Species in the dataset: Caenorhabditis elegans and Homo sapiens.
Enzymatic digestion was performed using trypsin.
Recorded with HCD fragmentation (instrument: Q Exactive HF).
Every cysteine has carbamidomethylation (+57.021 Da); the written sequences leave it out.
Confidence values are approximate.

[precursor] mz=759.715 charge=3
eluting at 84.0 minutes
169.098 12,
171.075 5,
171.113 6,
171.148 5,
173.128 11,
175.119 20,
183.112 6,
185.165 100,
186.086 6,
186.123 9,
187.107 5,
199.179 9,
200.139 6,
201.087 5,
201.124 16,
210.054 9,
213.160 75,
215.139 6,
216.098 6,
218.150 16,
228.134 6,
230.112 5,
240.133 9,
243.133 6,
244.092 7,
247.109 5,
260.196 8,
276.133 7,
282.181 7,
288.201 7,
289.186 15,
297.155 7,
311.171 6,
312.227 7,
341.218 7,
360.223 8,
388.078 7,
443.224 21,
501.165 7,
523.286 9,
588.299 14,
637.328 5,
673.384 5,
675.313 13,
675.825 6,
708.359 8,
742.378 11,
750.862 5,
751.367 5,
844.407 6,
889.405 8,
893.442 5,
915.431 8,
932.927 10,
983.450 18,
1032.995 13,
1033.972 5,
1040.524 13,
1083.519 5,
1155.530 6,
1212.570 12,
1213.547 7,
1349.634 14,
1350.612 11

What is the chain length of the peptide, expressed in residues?
23 residues.

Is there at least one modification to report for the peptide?
Yes. Present: deamidation on N13.

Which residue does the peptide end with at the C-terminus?
Lysine, i.e. K.

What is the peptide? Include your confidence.
IVVTSSNAGVHGN[+0.9840]FGQANYAAAK
How sure: 98%

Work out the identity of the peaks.
218.150 → y2
289.186 → y3
360.223 → y4
523.286 → y5
637.328 → y6
708.359 → y7
893.442 → y9
1040.524 → y10
1155.530 → y11
1212.570 → y12
1349.634 → y13
675.313 → y13(2+)
889.405 → y18(2+)
932.927 → y19(2+)
983.450 → y20(2+)
1032.995 → y21(2+)
213.160 → b2
312.227 → b3
200.139 → y2-H2O
201.124 → y2-NH3
185.165 → a2
186.086 → internal-NA
228.134 → internal-AGV

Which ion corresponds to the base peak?
The peak at m/z 185.165 is assigned to a2, which represents the first 2 residues (IV), charge 1+, minus CO.